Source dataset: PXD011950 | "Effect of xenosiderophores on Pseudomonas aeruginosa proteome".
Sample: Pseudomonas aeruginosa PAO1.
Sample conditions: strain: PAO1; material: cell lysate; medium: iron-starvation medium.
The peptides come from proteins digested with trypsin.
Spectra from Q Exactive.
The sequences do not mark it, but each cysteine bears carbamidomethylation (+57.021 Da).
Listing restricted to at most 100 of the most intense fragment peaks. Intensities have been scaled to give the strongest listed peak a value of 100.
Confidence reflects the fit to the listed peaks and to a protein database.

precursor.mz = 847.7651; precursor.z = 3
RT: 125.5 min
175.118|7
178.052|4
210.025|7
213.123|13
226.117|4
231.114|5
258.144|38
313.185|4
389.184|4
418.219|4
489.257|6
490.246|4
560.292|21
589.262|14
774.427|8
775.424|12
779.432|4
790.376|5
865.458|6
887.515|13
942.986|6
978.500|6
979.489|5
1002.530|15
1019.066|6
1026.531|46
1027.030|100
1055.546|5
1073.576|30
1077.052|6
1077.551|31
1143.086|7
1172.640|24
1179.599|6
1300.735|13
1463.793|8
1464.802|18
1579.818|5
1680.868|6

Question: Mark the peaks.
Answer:
- y1, 175.118
- y3, 418.219
- y4, 489.257
- y5, 560.292
- y7, 774.427
- y8, 887.515
- y9, 1002.530
- y10, 1073.576
- y11, 1172.640
- y12, 1300.735
- y13, 1463.793
- y19(2+), 1026.531
- y20(2+), 1077.052
- b3, 258.144
- b4, 389.184
- b20(2+), 1027.030
- y10-18, 1055.546
- int(PAG), 226.117
- int(VM), 231.114
- int(PAGFTD), 589.262

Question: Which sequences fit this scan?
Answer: SAVMTPAGFTDYKVADITLAAWGR
ID confidence: very high, 99%

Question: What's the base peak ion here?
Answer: At m/z 1027.030: b20(2+), corresponding to the first 20 residues (SAVMTPAGFTDYKVADITLA), charge 2+.